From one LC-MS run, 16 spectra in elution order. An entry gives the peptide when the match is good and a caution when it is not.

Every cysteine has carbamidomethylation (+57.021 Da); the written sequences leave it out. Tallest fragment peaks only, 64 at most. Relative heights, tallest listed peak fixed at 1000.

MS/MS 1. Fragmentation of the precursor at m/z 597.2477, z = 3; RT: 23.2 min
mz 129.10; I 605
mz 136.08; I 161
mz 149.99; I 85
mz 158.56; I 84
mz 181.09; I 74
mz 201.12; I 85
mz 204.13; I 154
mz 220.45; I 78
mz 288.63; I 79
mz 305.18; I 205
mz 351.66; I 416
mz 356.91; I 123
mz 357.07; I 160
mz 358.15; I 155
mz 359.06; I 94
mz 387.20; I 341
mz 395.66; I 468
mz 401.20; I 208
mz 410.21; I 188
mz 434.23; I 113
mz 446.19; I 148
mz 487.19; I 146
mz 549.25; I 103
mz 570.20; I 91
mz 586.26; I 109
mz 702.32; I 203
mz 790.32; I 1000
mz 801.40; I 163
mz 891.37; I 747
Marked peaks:
m/z 129.10: y1-18
m/z 136.08: imm Y
m/z 201.12: internal-VT
m/z 204.13: y2
m/z 305.18: y3
m/z 351.66: b6^2+
m/z 358.15: internal-GHY
m/z 395.66: y8-98^2+
m/z 401.20: b7^2+
m/z 410.21: b4
m/z 434.23: y4
m/z 446.19: y9-98^2+
m/z 487.19: internal-GHYE
m/z 549.25: y5
m/z 702.32: b6
m/z 790.32: y8-98
m/z 891.37: y9-98
Match: SKGHYEVTGS[+79.9663]DDETGK
Probability correct: 98%
Chemical formula: C70H109N20O33P; Theoretical neutral mass: 1788.7204 Da; Mass error: +0.5 ppm; Taxon: Homo sapiens; Observed mass: 1788.721 Da

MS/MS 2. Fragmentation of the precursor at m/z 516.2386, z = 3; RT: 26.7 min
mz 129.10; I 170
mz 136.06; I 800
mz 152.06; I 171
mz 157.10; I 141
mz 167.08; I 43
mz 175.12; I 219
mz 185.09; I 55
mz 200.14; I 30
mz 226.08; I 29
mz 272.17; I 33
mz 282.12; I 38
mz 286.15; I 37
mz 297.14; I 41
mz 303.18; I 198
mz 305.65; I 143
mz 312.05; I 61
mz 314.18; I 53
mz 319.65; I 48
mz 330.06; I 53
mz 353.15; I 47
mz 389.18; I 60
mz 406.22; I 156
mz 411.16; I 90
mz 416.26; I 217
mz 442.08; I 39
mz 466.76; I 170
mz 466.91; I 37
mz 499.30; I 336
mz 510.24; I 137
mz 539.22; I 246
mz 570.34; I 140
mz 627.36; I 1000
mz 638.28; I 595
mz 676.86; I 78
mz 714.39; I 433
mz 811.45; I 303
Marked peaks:
m/z 129.10: a2
m/z 157.10: b2
m/z 167.08: internal-PS-18
m/z 175.12: y1
m/z 185.09: internal-PS
m/z 282.12: internal-GSH
m/z 286.15: y2-17
m/z 303.18: y2
m/z 314.18: y6-98^2+
m/z 319.65: b6^2+
m/z 406.22: y8-98^2+
m/z 411.16: internal-GSHE
m/z 416.26: y3
m/z 499.30: y4-98
m/z 510.24: b5
m/z 570.34: y5-98
m/z 627.36: y6-98
m/z 638.28: b6
m/z 714.39: y7-98
m/z 811.45: y8-98
Match: VGSHEQPSGAT[+79.9663]LQR
Probability correct: 99%
Chemical formula: C60H100N21O25P; Theoretical neutral mass: 1545.6937 Da; Mass error: +0.2 ppm; Taxon: Homo sapiens; Observed mass: 1545.694 Da

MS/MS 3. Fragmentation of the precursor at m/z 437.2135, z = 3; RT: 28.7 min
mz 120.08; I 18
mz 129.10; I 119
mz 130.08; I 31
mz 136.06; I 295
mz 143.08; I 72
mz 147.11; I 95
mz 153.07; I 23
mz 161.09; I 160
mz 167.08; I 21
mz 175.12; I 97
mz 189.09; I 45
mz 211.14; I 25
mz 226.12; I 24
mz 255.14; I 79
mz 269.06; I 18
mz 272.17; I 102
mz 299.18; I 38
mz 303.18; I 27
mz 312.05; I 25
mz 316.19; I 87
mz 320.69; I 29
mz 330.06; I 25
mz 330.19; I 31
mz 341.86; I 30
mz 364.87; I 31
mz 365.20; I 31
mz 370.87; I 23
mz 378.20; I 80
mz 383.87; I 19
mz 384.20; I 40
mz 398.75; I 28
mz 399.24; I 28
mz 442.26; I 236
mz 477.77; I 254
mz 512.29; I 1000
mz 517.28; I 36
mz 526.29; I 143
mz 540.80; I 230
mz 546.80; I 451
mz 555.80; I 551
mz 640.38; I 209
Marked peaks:
m/z 161.09: a2
m/z 175.12: y1
m/z 189.09: b2
m/z 211.14: internal-LP
m/z 255.14: y2-17
m/z 272.17: y2
m/z 320.69: y6^2+
m/z 398.75: y7^2+
m/z 442.26: y8^2+
m/z 477.77: y9^2+
m/z 512.29: y10-98^2+
m/z 555.80: y11-98^2+
m/z 640.38: y6
Match: TSS[+79.9663]ASRPASLPR
Probability correct: 99%
Chemical formula: C50H89N18O21P; Theoretical neutral mass: 1308.6187 Da; Mass error: -0.0 ppm; Taxon: Homo sapiens; Observed mass: 1308.619 Da

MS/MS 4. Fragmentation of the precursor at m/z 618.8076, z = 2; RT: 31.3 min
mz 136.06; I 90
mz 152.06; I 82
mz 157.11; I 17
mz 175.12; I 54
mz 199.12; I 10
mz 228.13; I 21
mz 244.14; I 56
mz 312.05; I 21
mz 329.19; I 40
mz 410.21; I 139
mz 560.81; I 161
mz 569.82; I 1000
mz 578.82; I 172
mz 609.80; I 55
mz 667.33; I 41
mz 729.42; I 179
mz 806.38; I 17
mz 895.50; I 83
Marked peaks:
m/z 157.11: y1-18
m/z 175.12: y1
m/z 244.14: b2
m/z 410.21: b4-98
m/z 569.82: parent-98^2+
m/z 609.80: parent-18^2+
m/z 729.42: y7
m/z 895.50: y9-98
Match: RSPS[+79.9663]PLGTSVR
Probability correct: 90%
Chemical formula: C48H86N17O19P; Theoretical neutral mass: 1235.6024 Da; Mass error: -1.4 ppm; Taxon: Homo sapiens; Observed mass: 1235.601 Da

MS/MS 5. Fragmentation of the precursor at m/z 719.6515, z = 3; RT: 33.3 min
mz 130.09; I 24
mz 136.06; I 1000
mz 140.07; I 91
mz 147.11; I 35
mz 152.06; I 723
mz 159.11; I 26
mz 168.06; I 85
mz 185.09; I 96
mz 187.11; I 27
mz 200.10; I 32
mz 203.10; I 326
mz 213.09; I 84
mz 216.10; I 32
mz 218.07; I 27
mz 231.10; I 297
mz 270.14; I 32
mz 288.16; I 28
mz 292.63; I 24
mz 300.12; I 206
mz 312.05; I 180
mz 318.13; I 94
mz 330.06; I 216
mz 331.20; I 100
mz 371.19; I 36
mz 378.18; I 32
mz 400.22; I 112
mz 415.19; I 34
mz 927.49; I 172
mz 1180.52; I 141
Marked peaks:
m/z 130.09: y1-17
m/z 147.11: y1
m/z 203.10: a2
m/z 213.09: b2-18
m/z 231.10: b2
m/z 270.14: internal-SVT-18
m/z 288.16: internal-SVT
m/z 300.12: b3-18
m/z 318.13: b3
m/z 331.20: y3
m/z 400.22: y4-98
m/z 1180.52: y11
Match: TESVTSGPMSPEGSPSKS[+79.9663]PSK
Probability correct: 75%
Could also be: TESVTSGPMSPEGS[+79.9663]PSKSPSK (prob. 10%)
Taxon: Homo sapiens; Observed mass: 2155.933 Da

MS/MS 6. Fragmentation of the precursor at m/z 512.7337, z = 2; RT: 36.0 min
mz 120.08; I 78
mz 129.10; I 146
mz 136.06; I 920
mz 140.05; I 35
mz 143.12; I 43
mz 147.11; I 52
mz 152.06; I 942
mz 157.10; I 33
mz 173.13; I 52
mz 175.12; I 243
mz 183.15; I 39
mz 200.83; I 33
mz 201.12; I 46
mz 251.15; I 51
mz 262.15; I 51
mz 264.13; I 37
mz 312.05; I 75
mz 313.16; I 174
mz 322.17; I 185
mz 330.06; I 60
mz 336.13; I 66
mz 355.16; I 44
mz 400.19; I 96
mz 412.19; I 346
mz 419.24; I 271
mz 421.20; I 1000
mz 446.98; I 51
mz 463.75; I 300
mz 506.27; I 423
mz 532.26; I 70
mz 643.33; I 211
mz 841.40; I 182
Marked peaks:
m/z 120.08: imm F
m/z 173.13: a2
m/z 175.12: y1
m/z 201.12: b2
m/z 313.16: y5-18^2+
m/z 322.17: y5^2+
m/z 419.24: y3
m/z 463.75: parent-98^2+
m/z 506.27: y4
m/z 643.33: y5
Match: LST[+79.9663]HSPFR
Probability correct: 60%
Could also be: LS[+79.9663]THSPFR (prob. 40%)
Taxon: Homo sapiens; Observed mass: 1023.453 Da

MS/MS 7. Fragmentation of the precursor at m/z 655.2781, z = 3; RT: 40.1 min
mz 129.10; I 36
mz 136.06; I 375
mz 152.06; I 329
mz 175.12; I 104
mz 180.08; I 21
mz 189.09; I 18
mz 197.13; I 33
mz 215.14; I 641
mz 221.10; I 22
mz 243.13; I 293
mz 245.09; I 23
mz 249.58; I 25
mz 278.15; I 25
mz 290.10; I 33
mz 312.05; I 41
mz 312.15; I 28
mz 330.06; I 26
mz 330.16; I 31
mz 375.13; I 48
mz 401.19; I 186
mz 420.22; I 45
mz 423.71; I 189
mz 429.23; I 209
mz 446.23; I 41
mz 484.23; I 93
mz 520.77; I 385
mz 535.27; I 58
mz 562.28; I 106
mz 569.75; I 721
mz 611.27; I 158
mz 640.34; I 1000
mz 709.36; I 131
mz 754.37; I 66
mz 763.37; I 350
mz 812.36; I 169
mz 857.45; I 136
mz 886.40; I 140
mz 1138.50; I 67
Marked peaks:
m/z 175.12: y1
m/z 215.14: a2
m/z 243.13: b2
m/z 290.10: internal-SSD
m/z 312.15: b3-18
m/z 330.16: b3
m/z 423.71: y8-98^2+
m/z 446.23: y4
m/z 520.77: y10-98^2+
m/z 569.75: y10^2+
m/z 611.27: y11-98^2+
m/z 640.34: y6
m/z 709.36: y7-98
m/z 812.36: y15-98^2+
m/z 1138.50: y10
Match: LESSDLT[+79.9663]PPHS[+79.9663]PPPSSR
Probability correct: 95%
Chemical formula: C77H124N22O34P2; Theoretical neutral mass: 1962.8126 Da; Mass error: -0.0 ppm; Taxon: Homo sapiens; Observed mass: 1962.812 Da

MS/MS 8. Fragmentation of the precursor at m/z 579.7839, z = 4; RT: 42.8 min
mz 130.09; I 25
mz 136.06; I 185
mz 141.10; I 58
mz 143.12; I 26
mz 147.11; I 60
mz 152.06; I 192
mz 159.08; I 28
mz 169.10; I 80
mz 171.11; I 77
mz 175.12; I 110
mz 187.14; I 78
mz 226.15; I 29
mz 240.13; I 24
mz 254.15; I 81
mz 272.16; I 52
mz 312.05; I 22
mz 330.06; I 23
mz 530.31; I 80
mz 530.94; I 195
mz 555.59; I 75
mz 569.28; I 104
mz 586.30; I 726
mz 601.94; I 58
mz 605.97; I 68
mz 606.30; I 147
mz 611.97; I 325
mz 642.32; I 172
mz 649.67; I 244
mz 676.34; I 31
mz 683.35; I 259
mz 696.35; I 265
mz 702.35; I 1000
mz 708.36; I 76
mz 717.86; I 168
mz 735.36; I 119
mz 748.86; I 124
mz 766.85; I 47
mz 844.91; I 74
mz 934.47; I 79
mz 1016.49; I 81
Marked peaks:
m/z 143.12: a2
m/z 171.11: b2
m/z 175.12: y1
m/z 254.15: b3-18
m/z 272.16: b3
m/z 586.30: y10^2+
m/z 601.94: y15^3+
m/z 642.32: y6
m/z 717.86: y13-98^2+
m/z 766.85: y13^2+
Match: IGTLQDRPPS[+79.9663]PFREPPGSER
Probability correct: 90%
Chemical formula: C97H155N30O34P; Theoretical neutral mass: 2315.1060 Da; Mass error: +0.2 ppm; Taxon: Homo sapiens; Observed mass: 2315.106 Da

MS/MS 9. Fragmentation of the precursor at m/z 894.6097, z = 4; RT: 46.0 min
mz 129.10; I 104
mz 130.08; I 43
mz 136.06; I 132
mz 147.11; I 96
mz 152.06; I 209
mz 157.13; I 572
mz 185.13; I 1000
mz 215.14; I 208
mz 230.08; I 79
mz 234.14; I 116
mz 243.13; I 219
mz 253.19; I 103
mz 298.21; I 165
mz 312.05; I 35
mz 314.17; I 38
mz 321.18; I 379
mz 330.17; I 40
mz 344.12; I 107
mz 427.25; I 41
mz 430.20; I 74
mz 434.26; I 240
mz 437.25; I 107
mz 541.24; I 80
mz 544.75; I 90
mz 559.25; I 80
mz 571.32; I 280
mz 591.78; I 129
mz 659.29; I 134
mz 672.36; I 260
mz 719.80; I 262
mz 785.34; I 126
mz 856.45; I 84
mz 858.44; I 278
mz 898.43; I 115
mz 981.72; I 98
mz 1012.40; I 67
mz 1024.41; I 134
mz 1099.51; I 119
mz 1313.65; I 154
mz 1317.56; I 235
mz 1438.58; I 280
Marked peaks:
m/z 129.10: y1-18
m/z 147.11: y1
m/z 157.13: a2
m/z 185.13: b2
m/z 215.14: internal-LE-28
m/z 230.08: internal-DN
m/z 234.14: y2
m/z 243.13: internal-LE
m/z 298.21: b3
m/z 314.17: internal-ALE
m/z 321.18: y3
m/z 330.17: internal-LES
m/z 427.25: b4
m/z 430.20: internal-SEGR
m/z 434.26: y4
m/z 544.75: y9^2+
m/z 571.32: y5
m/z 659.29: y12^2+
m/z 672.36: y6
m/z 856.45: b8
m/z 858.44: y7
m/z 1317.56: y12
Match: IALESEGRPEEQM[+15.9949]ES[+79.9663]DNCSGGDDDWTHLSSK
Probability correct: 60%
Could also be: IALESEGRPEEQM[+15.9949]ESDNCS[+79.9663]GGDDDWTHLSSK (prob. 25%)
Taxon: Homo sapiens; Observed mass: 3574.410 Da

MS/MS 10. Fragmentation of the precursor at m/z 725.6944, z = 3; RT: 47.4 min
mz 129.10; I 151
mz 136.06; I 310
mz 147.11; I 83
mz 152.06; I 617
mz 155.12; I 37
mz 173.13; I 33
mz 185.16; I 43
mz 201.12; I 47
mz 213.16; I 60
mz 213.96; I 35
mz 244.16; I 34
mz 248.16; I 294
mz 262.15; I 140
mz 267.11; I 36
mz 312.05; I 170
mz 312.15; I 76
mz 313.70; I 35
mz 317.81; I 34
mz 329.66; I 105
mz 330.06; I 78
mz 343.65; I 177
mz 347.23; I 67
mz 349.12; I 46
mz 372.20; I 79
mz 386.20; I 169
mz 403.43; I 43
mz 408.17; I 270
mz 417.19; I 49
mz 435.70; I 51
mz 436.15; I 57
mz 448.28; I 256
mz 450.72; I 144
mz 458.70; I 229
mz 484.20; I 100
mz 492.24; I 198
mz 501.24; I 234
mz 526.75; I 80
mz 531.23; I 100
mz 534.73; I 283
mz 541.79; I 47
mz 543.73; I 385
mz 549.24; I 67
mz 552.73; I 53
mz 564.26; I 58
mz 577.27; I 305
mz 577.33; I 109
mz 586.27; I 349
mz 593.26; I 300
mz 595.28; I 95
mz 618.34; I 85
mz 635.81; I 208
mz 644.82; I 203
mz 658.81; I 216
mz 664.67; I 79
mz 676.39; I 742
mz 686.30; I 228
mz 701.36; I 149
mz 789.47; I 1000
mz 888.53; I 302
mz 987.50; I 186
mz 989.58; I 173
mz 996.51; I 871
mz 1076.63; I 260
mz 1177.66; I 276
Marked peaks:
m/z 129.10: y1-18
m/z 147.11: y1
m/z 173.13: a2
m/z 201.12: b2
m/z 248.16: y2
m/z 347.23: y3
m/z 386.20: b8-98^2+
m/z 448.28: y4
m/z 450.72: b9-98^2+
m/z 501.24: b10-98^2+
m/z 595.28: b12-98^2+
m/z 644.82: b13-98^2+
m/z 676.39: y6
m/z 701.36: b14-98^2+
m/z 789.47: y7
m/z 888.53: y8
m/z 989.58: y9
m/z 1076.63: y10
m/z 1177.66: y11
Match: LSGGHS[+79.9663]LHETSTVLVETVTK
Probability correct: 90%
Could also be: LS[+79.9663]GGHSLHETSTVLVETVTK (prob. 5%)
Chemical formula: C90H152N25O35P; Theoretical neutral mass: 2174.0620 Da; Mass error: -0.3 ppm; Taxon: Homo sapiens; Observed mass: 2174.061 Da

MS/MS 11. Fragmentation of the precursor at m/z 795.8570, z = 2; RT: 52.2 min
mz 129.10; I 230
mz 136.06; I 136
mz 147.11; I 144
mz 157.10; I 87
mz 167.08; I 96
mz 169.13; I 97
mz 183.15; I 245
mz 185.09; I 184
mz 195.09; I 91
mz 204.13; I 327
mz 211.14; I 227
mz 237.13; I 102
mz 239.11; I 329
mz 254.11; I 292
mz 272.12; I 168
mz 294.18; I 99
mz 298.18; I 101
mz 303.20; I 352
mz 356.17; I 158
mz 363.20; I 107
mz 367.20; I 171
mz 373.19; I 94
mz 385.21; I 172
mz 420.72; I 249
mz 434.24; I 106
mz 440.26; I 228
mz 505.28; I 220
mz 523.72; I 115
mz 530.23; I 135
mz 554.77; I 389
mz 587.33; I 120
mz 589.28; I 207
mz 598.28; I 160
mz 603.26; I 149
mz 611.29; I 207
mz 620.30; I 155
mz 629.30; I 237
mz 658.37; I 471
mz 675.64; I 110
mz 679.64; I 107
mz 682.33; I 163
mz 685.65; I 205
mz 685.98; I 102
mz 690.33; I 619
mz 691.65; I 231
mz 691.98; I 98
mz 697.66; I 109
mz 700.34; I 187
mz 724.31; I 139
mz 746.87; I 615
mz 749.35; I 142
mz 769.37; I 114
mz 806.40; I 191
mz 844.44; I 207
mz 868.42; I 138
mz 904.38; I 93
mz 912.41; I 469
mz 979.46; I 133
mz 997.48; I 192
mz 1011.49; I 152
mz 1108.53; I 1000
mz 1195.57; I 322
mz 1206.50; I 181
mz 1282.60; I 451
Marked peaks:
m/z 129.10: y1-18
m/z 147.11: y1
m/z 157.10: internal-PS-28
m/z 167.08: internal-PS-18
m/z 183.15: a2
m/z 185.09: internal-PS
m/z 211.14: b2
m/z 254.11: internal-PSS-18
m/z 272.12: internal-PSS
m/z 294.18: y2
m/z 298.18: b3
m/z 363.20: y3-98
m/z 367.20: b4-18
m/z 385.21: b4
m/z 434.24: y4-98
m/z 505.28: y5-98
m/z 554.77: y10-98^2+
m/z 598.28: y11-98^2+
m/z 603.26: y5
m/z 620.30: y6-98
m/z 690.33: y13-98^2+
m/z 746.87: parent-98^2+
m/z 749.35: y7-98
m/z 912.41: y8-98
m/z 1011.49: y9-98
m/z 1108.53: y10-98
m/z 1195.57: y11-98
m/z 1206.50: y10
m/z 1282.60: y12-98
Match: LPSSPVYEDAAS[+79.9663]FK
Probability correct: 99%
Chemical formula: C69H104N15O26P; Theoretical neutral mass: 1589.7015 Da; Mass error: -1.3 ppm; Taxon: Homo sapiens; Observed mass: 1589.699 Da

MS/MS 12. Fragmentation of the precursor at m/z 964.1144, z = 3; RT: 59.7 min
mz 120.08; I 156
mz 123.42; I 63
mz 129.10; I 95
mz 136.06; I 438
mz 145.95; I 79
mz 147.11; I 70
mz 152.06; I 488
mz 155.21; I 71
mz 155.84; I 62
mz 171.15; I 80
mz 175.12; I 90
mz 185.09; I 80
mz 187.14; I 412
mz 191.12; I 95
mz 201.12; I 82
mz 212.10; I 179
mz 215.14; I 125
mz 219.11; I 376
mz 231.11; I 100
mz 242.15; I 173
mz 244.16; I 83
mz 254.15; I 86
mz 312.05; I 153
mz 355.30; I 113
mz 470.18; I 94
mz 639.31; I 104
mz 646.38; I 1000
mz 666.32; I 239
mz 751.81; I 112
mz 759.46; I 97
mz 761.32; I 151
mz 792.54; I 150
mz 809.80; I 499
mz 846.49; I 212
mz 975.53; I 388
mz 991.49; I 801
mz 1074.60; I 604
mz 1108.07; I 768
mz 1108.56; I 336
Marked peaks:
m/z 120.08: imm F
m/z 129.10: y1-18
m/z 147.11: y1
m/z 187.14: a2
m/z 215.14: b2
m/z 646.38: y6
m/z 759.46: y7
m/z 809.80: b13^2+
m/z 846.49: y8
m/z 975.53: y9
m/z 1074.60: y10
Match: TLFEDRDS[+79.9663]DSQDEVVVESLPTTSIK
Probability correct: 45%
Could also be: TLFEDRDSDS[+79.9663]QDEVVVESLPTTSIK (prob. 40%)
Taxon: Homo sapiens; Observed mass: 2889.321 Da

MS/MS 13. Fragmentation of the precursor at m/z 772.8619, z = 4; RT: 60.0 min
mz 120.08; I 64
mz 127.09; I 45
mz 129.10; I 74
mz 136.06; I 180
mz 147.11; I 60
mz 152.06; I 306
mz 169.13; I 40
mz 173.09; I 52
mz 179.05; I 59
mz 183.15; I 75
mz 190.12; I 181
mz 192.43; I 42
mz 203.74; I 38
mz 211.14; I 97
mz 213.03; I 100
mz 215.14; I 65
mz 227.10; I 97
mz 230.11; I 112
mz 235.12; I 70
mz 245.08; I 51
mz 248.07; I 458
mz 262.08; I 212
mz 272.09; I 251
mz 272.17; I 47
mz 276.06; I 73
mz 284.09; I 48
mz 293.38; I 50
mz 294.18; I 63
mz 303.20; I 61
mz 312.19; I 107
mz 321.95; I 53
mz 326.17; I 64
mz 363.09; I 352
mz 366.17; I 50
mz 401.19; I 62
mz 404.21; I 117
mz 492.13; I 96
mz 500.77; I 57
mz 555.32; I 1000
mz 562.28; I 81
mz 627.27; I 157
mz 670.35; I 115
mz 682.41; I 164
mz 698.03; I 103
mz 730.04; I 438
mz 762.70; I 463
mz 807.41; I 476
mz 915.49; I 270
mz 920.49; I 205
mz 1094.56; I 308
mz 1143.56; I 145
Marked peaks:
m/z 183.15: internal-PL-28
m/z 211.14: internal-PL
m/z 215.14: internal-LT
m/z 227.10: internal-EP
m/z 235.12: internal-PH
m/z 245.08: internal-DE
m/z 248.07: b2
m/z 272.17: y2
m/z 276.06: internal-CD
m/z 294.18: internal-PLT-18
m/z 312.19: internal-PLT
m/z 363.09: b3
m/z 366.17: internal-IHD
m/z 404.21: y7^2+
m/z 492.13: b4
m/z 555.32: y5
m/z 670.35: y6
m/z 762.70: y20^3+
m/z 807.41: y7
m/z 920.49: y8
m/z 1094.56: y20-98^2+
m/z 1143.56: y20^2+
Match: SCDEPLTPPPHS[+79.9663]PTSMLQLIHDPVSPR
Probability correct: 65%
Could also be: SCDEPLTPPPHSPTS[+79.9663]MLQLIHDPVSPR (prob. 15%); SCDEPLTPPPHSPT[+79.9663]SMLQLIHDPVSPR (prob. 10%)
Taxon: Homo sapiens; Observed mass: 3087.418 Da

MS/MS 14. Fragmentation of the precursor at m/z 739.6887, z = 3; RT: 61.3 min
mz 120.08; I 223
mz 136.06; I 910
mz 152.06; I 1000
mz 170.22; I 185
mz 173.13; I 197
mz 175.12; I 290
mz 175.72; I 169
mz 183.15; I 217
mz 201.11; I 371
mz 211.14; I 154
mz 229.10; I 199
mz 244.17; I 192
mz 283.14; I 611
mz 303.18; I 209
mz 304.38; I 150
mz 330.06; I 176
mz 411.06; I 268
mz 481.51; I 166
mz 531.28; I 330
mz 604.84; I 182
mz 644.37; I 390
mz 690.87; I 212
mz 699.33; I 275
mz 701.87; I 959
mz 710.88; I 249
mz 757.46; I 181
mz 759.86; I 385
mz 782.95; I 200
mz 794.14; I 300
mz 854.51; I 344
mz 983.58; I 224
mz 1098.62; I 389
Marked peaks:
m/z 175.12: y1
m/z 303.18: y2
m/z 531.28: y4
m/z 644.37: y5
m/z 699.33: b6
m/z 710.88: y13-98^2+
m/z 757.46: y6
m/z 759.86: y13^2+
m/z 854.51: y7
Match: EVEPMLPPSSS[+79.9663]EPILVEQR
Probability correct: 35%
Could also be: EVEPMLPPS[+79.9663]SSEPILVEQR (prob. 25%); EVEPMLPPSS[+79.9663]SEPILVEQR (prob. 25%)
Taxon: Homo sapiens; Observed mass: 2216.044 Da

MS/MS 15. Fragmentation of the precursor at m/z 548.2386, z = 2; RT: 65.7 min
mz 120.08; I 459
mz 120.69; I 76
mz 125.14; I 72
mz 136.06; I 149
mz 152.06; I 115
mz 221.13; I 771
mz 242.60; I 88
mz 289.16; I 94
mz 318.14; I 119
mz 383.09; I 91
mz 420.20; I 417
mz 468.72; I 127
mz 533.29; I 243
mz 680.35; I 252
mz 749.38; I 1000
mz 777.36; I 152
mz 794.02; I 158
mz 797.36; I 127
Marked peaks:
m/z 120.08: imm F
m/z 221.13: a2
m/z 289.16: y2
m/z 318.14: b3-98
m/z 420.20: y3
m/z 533.29: y4
m/z 680.35: y5
m/z 749.38: y6-98
Match: TFS[+79.9663]FLMNR
Probability correct: 95%
Chemical formula: C46H71N12O15PS; Theoretical neutral mass: 1094.4620 Da; Mass error: +0.6 ppm; Taxon: Homo sapiens; Observed mass: 1094.463 Da

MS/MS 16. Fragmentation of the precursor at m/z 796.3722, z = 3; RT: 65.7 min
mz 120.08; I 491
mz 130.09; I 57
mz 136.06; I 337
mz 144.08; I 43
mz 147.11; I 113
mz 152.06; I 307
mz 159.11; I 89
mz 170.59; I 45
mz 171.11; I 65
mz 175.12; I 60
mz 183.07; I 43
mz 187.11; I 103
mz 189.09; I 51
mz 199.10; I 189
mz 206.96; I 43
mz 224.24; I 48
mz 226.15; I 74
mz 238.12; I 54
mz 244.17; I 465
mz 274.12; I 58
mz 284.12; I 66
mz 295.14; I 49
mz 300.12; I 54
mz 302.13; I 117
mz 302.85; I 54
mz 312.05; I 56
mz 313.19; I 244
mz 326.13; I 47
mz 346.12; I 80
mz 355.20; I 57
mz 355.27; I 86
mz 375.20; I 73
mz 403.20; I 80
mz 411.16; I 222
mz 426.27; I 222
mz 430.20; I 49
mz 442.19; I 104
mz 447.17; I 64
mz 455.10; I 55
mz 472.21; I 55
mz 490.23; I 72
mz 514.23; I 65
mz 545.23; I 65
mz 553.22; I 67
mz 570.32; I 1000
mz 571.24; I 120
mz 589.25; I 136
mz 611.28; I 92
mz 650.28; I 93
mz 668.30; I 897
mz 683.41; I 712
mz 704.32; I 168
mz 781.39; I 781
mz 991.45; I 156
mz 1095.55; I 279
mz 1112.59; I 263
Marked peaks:
m/z 120.08: imm F
m/z 130.09: y1-17
m/z 147.11: y1
m/z 159.11: internal-SV-28
m/z 171.11: internal-LG
m/z 187.11: internal-SV
m/z 189.09: internal-TS
m/z 226.15: y2-18
m/z 244.17: y2
m/z 284.12: internal-SVD-18
m/z 302.13: internal-SVD
m/z 313.19: y3-98
m/z 326.13: y6-17^2+
m/z 346.12: internal-SEE
m/z 403.20: internal-PTGF
m/z 411.16: y3
m/z 426.27: y4-98
m/z 442.19: b5-18
m/z 447.17: internal-TSEE
m/z 490.23: internal-PTGFS
m/z 570.32: y6-98
m/z 571.24: b6-18
m/z 589.25: b6
m/z 611.28: y5
m/z 650.28: y6-18
m/z 668.30: y6
m/z 683.41: y7-98
m/z 781.39: y7
m/z 991.45: b10
m/z 1095.55: y10
m/z 1112.59: y11-98
Match: AATSEEPTGFSVDSNLLGSLS[+79.9663]PK
Probability correct: 99%
Chemical formula: C99H160N25O41P; Theoretical neutral mass: 2386.0941 Da; Mass error: +0.3 ppm; Taxon: Homo sapiens; Observed mass: 2386.095 Da

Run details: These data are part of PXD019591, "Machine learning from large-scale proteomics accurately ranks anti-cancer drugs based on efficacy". The sample material stems from Homo sapiens. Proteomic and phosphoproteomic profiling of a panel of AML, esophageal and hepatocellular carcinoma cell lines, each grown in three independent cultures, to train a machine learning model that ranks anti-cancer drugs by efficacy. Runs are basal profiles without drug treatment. Sample details: material: cancer cell line. The enzyme used for digestion was trypsin. Note that the instrument was Q Exactive Plus.